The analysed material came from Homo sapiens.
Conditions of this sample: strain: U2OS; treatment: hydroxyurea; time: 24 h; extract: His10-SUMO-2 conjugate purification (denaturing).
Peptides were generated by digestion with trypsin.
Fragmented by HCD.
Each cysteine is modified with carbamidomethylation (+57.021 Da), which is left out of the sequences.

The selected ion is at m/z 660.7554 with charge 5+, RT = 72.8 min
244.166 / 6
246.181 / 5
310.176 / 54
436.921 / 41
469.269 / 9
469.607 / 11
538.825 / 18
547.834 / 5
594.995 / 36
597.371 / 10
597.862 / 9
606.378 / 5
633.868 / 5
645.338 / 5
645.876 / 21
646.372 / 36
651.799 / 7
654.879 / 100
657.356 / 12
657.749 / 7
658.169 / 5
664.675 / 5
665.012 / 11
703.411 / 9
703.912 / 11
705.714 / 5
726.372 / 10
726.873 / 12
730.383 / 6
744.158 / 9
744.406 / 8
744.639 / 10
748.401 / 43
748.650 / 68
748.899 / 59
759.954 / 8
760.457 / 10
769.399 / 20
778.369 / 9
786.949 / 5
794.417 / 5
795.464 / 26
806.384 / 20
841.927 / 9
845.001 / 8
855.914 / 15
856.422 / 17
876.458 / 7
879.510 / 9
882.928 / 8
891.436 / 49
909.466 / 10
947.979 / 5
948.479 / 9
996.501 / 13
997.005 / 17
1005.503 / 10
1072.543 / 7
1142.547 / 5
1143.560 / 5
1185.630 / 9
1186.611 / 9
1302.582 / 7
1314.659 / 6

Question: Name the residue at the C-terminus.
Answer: K, lysine.

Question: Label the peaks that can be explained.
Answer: y2 = 310.176 | b11 3+ = 436.921 | b12 3+ = 469.269 | b12 3+ isotope = 469.607 | b9-H2O 2+ = 538.825 | b9 2+ = 547.834 | b10 2+ = 597.371 | b11-H2O 2+ = 645.876 | b11-NH3 2+ = 646.372 | b11 2+ = 654.879 | p-NH3 5+ = 657.356 | y16 3+ = 664.675 | y16 3+ isotope = 665.012 | b12 2+ = 703.411 | b12 2+ isotope = 703.912 | b18 3+ = 705.714 | y11 2+ = 726.372 | y11 2+ isotope = 726.873 | b13 2+ = 759.954 | b13 2+ isotope = 760.457 | b14-NH3 2+ = 786.949 | b14 2+ = 795.464 | y12 2+ = 806.384 | b15 2+ = 845.001 | y13 2+ = 855.914 | y13 2+ isotope = 856.422 | y14-NH3 2+ = 882.928 | y14 2+ = 891.436 | y7 = 909.466 | y15 2+ = 947.979 | y15 2+ isotope = 948.479 | y16 2+ = 996.501 | y16 2+ isotope = 997.005 | y8 = 1072.543 | y9 = 1185.630 | y10 = 1314.659

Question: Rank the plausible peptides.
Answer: RRRLSNLPTVDPIAVCHELYNTIRDYK
Estimated confidence: 0.99

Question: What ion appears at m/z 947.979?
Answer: m/z 947.979 represents y15 2+, namely the last 15 residues (IAVCHELYNTIRDYK), charge 2+.

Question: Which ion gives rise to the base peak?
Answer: m/z 654.879 is b11 2+: the first 11 residues (RRRLSNLPTVD), charge 2+.

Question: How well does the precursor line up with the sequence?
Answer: Theoretical m/z 660.7544; mass error +1.5 ppm.